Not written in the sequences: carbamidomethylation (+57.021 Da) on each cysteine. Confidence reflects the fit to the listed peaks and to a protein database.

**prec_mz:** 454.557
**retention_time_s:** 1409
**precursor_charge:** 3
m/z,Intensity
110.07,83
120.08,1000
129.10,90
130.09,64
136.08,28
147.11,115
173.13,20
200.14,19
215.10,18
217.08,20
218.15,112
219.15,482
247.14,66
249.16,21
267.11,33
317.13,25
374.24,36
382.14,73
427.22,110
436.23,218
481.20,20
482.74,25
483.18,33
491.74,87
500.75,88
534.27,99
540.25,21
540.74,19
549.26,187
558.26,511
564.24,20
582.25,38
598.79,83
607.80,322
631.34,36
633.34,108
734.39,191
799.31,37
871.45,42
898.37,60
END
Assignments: imm H at 110.07, imm F at 120.08, y1-H2O at 129.10, y1-NH3 at 130.09, y1 at 147.11, y2-H2O at 200.14, int VD at 215.10, y2 at 218.15, a2 at 219.15, b2 at 247.14, int EH at 267.11, int VCG at 317.13, y4 at 374.24, int DEH at 382.14, y8-H2O++ at 427.22, y8++ at 436.23, int VDEH at 481.20, int DEHT at 483.18, y9-H2O++ at 491.74, y9++ at 500.75, y5 at 534.27, y10-H2O++ at 549.26, y10++ at 558.26, y11-H2O++ at 598.79, y11++ at 607.80, y6 at 633.34, y7 at 734.39, y8 at 871.45
Sequence: FVDEHTVCGVAK
Probability correct: 99%
PTMs: only the fixed ones
Formula: C59H92N16O19S
Calculated mass: 1360.6445 Da
Bonds covered: 10 of 11
Protein match: Thioredoxin reductase 2, mitochondrial (TXNRD2, Q9NNW7)
Protein positions: 161-172
Organism: Homo sapiens
Measured neutral mass: 1360.649 Da

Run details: The sample originates from Homo sapiens. Experimental condition: clinical group: histologically normal; time: adult; material: kidney; extract: basic reversed-phase peptide fractionation; method: basic reversed-phase fractionation, LTQ Orbitrap Velos; fraction: 06. Fragmentation type: HCD.